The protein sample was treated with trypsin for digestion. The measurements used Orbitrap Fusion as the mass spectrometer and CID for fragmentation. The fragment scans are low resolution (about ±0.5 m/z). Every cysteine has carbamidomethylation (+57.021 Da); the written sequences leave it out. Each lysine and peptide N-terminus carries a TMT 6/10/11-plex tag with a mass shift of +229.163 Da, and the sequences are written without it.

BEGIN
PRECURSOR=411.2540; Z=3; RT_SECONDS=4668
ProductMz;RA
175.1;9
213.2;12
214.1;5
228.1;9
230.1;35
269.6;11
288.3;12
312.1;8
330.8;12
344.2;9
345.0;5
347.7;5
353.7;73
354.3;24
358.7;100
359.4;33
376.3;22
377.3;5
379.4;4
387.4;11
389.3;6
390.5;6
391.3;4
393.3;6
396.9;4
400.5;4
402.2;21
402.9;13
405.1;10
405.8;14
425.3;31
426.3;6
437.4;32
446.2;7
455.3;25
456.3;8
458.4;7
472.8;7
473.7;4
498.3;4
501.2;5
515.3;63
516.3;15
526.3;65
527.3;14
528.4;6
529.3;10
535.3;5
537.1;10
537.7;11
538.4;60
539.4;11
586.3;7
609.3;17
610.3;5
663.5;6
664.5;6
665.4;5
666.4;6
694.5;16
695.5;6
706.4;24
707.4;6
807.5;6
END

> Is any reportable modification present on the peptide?
Nope.

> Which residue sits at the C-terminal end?
Arginine, R.

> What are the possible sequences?
PQAPALHLR
Probability correct: 99%

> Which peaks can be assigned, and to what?
y1 175.1, y3²⁺ 213.2, y4²⁺ 269.6, y2 288.3, y6²⁺ 353.7, y7²⁺ 389.3, y3 425.3, y3 M+1 426.3, b2 455.3, b2 M+1 456.3, b7²⁺ 472.8, a3 498.3, b3 526.3, b3 M+1 527.3, b8²⁺ 529.3, y4 538.4, y4 M+1 539.4, y5 609.3, y5 M+1 610.3, b5 694.5, b5 M+1 695.5, y6 706.4, y6 M+1 707.4, b6 807.5

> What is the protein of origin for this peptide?
Growth/differentiation factor 15 (GDF15, Q99988), residues 150 to 158.

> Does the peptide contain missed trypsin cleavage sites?
The peptide contains none.

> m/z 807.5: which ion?
m/z: 807.5 | Ion: b6 | Description: the first 6 residues (PQAPAL), charge 1+